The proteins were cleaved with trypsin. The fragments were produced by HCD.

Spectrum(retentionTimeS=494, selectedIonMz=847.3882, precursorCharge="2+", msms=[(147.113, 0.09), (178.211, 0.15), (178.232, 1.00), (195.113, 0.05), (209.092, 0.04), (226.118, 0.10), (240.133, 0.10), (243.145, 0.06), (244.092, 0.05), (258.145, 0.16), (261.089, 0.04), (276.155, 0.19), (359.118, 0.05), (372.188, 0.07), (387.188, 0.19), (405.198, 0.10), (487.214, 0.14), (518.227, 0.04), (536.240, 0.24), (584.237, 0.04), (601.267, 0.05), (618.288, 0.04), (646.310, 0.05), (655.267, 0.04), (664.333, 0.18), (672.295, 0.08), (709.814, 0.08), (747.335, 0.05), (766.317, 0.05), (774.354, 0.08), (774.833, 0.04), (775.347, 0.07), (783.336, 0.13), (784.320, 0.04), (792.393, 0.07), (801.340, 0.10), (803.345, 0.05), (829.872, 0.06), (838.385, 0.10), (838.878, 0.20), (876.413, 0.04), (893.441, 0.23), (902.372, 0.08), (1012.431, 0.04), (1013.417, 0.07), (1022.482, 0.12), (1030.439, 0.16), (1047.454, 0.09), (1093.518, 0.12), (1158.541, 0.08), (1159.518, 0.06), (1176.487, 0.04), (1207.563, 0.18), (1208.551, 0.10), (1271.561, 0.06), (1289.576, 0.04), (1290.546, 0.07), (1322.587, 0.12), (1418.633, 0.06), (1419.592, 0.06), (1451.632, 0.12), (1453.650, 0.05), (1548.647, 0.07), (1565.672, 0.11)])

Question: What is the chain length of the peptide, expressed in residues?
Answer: It contains 14 residues.

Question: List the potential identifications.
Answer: KNEDNAETQKMEEK [confident]

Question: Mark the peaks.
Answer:
147.113 y1 +K
276.155 y2 +E
405.198 y3 +E
536.240 y4 +M
664.333 y5 +K
792.393 y6 +Q
893.441 y7 +T
1022.482 y8 +E
1093.518 y9 +A
1207.563 y10 +N
1322.587 y11 +D
1451.632 y12 +E
1565.672 y13 +N
783.336 y13 2+
243.145 b2 +KN
372.188 b3 +E
487.214 b4 +D
672.295 b6 +NA
801.340 b7 +E
1030.439 b9 +TQ
1158.541 b10 +K
1289.576 b11 +M
1418.633 b12 +E
709.814 b12 2+
258.145 y2-H2O
387.188 y3-H2O
518.227 y4-H2O
876.413 y7-NH3
1548.647 y13-NH3
774.833 y13-NH3 2+
226.118 b2-NH3
584.237 b5-NH3
655.267 b6-NH3
1012.431 b9-H2O
1013.417 b9-NH3
1271.561 b11-H2O
838.385 parent-H2O 2+
838.878 parent-NH3 2+
244.092 int(NE)
261.089 int(ME)
359.118 int(NED)

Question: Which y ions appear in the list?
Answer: y1, y2, y3, y4, y5, y6, y7, y8, y9, y10, y11, y12 and y13.

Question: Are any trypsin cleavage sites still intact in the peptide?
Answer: 2 left uncut: after K1 and K10.

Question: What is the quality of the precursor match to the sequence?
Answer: Calculated m/z: 847.3885; error: -0.4 ppm.

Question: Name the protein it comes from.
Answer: DEK domain-containing chromatin-associated protein 3 (DEK3, Q9SUA1), residues 76 to 89 (not unique: other genes encoding it, 4).